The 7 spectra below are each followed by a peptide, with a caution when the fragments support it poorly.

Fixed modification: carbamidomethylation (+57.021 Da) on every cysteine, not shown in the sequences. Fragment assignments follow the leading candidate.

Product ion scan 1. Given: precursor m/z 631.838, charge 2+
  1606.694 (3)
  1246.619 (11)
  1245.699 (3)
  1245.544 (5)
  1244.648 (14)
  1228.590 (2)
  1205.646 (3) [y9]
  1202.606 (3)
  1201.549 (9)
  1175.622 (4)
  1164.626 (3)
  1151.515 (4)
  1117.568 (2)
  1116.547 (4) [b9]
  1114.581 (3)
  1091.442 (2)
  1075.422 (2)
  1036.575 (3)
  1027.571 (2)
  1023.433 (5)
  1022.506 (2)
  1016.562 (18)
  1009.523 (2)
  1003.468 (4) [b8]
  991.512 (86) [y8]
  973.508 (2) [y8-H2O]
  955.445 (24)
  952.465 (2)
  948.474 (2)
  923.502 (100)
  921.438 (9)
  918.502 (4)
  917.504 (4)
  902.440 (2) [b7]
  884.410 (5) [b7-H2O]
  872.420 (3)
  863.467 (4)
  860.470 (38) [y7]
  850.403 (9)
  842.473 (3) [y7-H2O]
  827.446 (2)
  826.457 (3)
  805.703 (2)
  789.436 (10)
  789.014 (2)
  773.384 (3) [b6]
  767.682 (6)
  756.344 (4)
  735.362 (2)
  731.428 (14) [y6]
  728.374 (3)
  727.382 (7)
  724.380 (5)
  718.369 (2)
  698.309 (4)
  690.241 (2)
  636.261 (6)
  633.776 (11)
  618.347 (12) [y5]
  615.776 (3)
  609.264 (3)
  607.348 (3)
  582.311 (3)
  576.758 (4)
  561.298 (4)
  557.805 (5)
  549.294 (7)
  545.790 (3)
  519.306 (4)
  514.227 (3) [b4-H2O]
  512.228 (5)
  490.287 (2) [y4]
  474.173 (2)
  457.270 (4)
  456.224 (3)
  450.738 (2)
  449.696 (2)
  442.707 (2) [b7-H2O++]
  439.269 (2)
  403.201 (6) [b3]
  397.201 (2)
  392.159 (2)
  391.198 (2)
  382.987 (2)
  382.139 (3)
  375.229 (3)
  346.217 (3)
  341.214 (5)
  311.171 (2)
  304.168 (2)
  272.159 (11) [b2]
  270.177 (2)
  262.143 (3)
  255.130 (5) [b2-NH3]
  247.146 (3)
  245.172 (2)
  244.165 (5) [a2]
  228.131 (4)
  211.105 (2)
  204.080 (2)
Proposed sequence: GK[+86.0368]MELQETIK
Estimated probability: 90%
Modified residues: hydroxyisobutyrylation on K2
Chemical formula: C54H95N13O19S
Theoretical neutral mass: 1261.6588 Da
Matched intensity: 33%
Backbone bonds with an ion: 9 of 9
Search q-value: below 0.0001
Stretches of unproven order: none

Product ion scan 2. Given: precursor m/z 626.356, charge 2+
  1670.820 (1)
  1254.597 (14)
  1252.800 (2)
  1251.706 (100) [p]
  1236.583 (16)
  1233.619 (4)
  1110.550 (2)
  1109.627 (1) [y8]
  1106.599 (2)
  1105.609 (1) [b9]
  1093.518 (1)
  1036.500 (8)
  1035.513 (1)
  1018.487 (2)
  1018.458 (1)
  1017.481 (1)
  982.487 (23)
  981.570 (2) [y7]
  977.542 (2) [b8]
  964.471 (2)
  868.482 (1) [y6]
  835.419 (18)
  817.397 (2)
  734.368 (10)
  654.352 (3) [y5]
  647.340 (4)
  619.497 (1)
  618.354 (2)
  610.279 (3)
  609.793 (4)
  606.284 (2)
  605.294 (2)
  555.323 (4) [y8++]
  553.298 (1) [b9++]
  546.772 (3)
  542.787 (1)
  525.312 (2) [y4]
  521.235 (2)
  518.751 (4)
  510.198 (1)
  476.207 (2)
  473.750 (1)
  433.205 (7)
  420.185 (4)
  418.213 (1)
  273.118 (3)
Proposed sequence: AAQIK[+86.0368]EHLQK
Estimated probability: 40%

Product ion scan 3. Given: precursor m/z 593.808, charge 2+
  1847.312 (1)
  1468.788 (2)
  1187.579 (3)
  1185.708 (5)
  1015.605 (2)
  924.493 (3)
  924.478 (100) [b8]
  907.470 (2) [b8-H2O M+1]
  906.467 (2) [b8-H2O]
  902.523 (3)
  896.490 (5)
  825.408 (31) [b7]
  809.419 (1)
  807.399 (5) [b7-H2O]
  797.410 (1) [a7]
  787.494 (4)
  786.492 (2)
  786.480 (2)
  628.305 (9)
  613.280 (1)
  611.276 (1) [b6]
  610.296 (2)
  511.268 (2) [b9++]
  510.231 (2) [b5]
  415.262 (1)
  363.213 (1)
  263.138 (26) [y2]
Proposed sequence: HSIGDTK[+86.0368]VPF
Estimated probability: 90%
Modified residues: hydroxyisobutyrylation on K7
Chemical formula: C54H83N13O17
Theoretical neutral mass: 1185.6030 Da
Matched intensity: 79%
Backbone bonds with an ion: 5 of 9
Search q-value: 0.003
Stretches of unproven order: H1-D5

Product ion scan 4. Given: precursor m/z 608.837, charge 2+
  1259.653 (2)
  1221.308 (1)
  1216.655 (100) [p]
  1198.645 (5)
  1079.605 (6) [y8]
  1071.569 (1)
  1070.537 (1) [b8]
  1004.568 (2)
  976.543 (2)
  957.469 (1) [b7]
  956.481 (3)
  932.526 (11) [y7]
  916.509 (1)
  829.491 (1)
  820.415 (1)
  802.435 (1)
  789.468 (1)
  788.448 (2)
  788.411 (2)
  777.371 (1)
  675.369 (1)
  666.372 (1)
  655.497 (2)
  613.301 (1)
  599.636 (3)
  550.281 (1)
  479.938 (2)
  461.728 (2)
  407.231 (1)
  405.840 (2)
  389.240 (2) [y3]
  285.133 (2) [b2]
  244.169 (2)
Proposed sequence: HFSLEK[+86.0368]ELK
Estimated probability: 40%

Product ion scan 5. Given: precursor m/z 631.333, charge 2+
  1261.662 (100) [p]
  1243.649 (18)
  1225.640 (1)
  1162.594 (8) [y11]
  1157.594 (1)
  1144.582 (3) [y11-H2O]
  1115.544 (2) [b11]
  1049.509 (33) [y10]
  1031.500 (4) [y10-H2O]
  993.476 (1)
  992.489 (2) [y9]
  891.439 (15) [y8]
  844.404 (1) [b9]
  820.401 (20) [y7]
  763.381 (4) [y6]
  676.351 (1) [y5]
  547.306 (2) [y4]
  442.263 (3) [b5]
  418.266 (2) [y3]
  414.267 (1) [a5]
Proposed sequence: VLGTAGSEEGK[+86.0368]K
Estimated probability: 90%
Modified residues: hydroxyisobutyrylation on K11
Chemical formula: C53H92N14O21
Theoretical neutral mass: 1260.6561 Da
Matched intensity: 90%
Backbone bonds with an ion: 10 of 11
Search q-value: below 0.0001
Stretches of unproven order: G10-K11

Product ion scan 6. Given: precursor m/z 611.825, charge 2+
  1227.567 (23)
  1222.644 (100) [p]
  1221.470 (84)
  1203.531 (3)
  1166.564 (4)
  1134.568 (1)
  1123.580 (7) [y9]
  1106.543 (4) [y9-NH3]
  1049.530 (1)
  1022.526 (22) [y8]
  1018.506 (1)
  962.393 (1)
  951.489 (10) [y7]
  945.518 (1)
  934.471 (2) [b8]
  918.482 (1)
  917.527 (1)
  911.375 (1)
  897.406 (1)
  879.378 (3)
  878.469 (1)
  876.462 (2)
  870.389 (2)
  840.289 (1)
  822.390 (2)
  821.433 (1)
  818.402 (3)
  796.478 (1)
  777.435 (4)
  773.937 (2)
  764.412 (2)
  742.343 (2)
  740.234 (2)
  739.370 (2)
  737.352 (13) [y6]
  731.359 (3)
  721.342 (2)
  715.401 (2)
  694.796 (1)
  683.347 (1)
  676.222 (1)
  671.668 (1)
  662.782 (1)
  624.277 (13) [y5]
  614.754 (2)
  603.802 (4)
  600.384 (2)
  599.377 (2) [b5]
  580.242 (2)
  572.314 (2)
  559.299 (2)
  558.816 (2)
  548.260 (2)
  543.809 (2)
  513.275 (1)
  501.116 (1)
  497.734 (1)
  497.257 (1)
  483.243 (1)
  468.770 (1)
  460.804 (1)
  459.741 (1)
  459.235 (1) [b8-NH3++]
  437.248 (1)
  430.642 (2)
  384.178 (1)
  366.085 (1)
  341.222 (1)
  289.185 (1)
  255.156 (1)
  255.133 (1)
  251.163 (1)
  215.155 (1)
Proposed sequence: VTAK[+86.0368]IDYGNR
Estimated probability: 90%
Modified residues: hydroxyisobutyrylation on K4
Chemical formula: C53H87N15O18
Theoretical neutral mass: 1221.6354 Da
Matched intensity: 45%
Backbone bonds with an ion: 6 of 9
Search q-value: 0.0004
Stretches of unproven order: D6-G8, N9-R10

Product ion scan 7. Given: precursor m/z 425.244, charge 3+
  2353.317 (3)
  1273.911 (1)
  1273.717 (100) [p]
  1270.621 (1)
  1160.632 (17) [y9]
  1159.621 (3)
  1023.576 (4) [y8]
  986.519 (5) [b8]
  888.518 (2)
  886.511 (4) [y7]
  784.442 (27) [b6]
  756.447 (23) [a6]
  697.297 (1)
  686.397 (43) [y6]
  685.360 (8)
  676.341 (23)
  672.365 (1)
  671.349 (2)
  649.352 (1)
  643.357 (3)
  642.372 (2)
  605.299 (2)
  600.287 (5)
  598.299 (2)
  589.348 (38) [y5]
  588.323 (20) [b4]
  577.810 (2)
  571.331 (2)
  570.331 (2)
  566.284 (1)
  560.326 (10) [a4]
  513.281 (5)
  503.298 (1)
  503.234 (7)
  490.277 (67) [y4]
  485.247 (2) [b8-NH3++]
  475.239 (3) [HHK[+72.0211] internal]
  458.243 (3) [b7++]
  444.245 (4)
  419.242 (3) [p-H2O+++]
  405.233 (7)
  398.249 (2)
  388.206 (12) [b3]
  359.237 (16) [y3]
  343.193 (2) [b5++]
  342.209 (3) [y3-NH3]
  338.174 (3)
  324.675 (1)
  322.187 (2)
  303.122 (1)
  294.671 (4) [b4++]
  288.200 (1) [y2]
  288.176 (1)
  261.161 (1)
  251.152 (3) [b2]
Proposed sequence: LHHK[+72.0211]PVMALR
Estimated probability: 90%
Modified residues: lactylation on K4
Chemical formula: C57H96N18O13S
Theoretical neutral mass: 1272.7125 Da
Matched intensity: 80%
Backbone bonds with an ion: 8 of 9
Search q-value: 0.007
Stretches of unproven order: L9-R10

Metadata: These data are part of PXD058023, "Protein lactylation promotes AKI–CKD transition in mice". The sample is from Mus musculus. For digestion, trypsin was used. Spectrometer: timsTOF Pro. Fragment m/z values are singly charged equivalents where a charge could be assigned, and as recorded otherwise.